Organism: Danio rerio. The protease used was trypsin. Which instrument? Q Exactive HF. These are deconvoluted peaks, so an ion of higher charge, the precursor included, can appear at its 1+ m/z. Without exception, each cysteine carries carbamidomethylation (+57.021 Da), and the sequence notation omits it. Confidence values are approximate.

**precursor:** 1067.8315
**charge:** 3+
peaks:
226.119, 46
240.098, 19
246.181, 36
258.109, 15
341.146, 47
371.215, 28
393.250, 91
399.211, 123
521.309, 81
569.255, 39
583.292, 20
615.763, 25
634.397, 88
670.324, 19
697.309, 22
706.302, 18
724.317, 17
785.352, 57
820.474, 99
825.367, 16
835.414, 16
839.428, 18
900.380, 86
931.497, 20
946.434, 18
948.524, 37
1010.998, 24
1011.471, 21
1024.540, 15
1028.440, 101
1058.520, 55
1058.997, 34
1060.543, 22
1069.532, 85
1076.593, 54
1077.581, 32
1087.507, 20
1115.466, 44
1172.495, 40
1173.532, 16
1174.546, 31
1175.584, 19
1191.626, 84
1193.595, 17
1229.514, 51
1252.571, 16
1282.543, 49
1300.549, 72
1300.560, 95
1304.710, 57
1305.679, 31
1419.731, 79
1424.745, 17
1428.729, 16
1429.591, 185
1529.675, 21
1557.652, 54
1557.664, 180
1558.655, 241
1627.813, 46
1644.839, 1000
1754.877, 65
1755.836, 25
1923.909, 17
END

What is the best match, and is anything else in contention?
GRGGAPSSDDQSGGAEQPQDLDQQWLQFVK
Posterior probability: 99%

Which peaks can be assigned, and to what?
226.119 is int. QP, 240.098 is int. EQ-H2O, 246.181 is y2, 258.109 is int. EQ, 341.146 is int. PQD, 371.215 is a5, 393.250 is y3, 399.211 is b5, 521.309 is y4, 569.255 is int. PQDLD, 583.292 is b7, 634.397 is y5, 670.324 is b8, 706.302 is b16-H2O²⁺, 785.352 is b9, 820.474 is y6, 900.380 is b10, 931.497 is y7-NH3, 948.524 is y7, 1028.440 is b11, 1076.593 is y8, 1115.466 is b12, 1172.495 is b13, 1191.626 is y9, 1229.514 is b14, 1282.543 is b15-H2O, 1300.549 is b15, 1304.710 is y10, 1419.731 is y11, 1429.591 is b16, 1557.652 is b17, 1627.813 is y13-NH3, 1644.839 is y13, 1754.877 is y14-H2O

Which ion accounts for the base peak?
The peak at m/z 1644.839 is y13: the last 13 residues (PQDLDQQWLQFVK), charge 1+.

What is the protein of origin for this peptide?
CD99 molecule isoform 2 precursor (cd99, A0AB13ABS7), residues 139 to 168.